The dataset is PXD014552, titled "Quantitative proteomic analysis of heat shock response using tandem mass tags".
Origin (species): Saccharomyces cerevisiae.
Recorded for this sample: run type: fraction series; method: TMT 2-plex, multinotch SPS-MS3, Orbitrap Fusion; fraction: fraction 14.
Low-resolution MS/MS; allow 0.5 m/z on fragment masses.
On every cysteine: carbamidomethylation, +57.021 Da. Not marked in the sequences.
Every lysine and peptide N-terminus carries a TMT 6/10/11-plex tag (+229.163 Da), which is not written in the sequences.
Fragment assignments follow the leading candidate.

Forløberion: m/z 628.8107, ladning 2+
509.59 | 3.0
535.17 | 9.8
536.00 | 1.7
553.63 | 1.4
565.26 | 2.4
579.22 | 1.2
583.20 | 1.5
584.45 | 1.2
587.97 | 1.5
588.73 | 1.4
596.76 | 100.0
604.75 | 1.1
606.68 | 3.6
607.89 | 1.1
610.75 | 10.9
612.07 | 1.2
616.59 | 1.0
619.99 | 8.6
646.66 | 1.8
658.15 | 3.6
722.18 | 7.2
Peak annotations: none
Leading candidate: unidentified